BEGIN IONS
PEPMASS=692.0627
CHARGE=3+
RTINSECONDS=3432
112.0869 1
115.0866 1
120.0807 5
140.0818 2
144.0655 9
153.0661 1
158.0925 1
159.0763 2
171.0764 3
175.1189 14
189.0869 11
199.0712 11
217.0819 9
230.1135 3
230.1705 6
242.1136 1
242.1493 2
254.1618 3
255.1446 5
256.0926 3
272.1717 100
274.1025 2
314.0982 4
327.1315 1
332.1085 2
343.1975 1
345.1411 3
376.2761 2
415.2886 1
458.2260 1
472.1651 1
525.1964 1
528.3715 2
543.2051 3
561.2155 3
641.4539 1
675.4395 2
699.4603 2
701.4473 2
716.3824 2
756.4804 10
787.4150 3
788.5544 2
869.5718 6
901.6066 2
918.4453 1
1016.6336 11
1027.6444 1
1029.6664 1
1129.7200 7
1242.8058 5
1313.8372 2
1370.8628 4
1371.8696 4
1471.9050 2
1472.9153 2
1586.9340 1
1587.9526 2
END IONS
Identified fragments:
* 112.0869 = R-17 immonium
* 120.0807 = F immonium
* 158.0925 = y(1)-17
* 159.0763 = internal-TG
* 175.1189 = y(1)
* 189.0869 = a(2)
* 199.0712 = b(2)-18
* 217.0819 = b(2)
* 230.1135 = internal-TGA
* 230.1705 = intact tag
* 242.1493 = internal-GAL
* 254.1618 = y(2)-18
* 255.1446 = y(2)-17
* 256.0926 = internal-DTG-18
* 272.1717 = y(2)
* 274.1025 = internal-DTG
* 314.0982 = b(3)-18
* 332.1085 = b(3)
* 343.1975 = internal-TGAL
* 345.1411 = internal-DTGA
* 415.2886 = internal-GK(tmt)
* 472.1651 = b(5)-18
* 528.3715 = internal-IGK(tmt)
* 543.2051 = b(6)-18
* 561.2155 = b(6)
* 641.4539 = internal-IGK(tmt)I
* 675.4395 = internal-FIGK(tmt)
* 699.4603 = internal-K(tmt)ILD
* 1027.6444 = y(7)
Best candidate: DTDTGALLFIGK(tmt)ILDPR
Confidence: 90%
Mods: a TMT 6/10/11-plex tag on K12 | Theoretical neutral mass: 2073.1673 Da | Precursor error: -0.5 ppm | Backbone bonds with an ion: 6 of 16 | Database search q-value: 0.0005 | Stretches of unproven order: D1-T2, T4-A6, L7-I10, G11-D15

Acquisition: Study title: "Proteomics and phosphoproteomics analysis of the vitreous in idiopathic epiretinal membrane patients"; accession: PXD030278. Organism: Homo sapiens. Experimental condition: material: vitreous humor. Proteolytic enzyme: trypsin. Instrument = Orbitrap Exploris 480; fragmentation = HCD.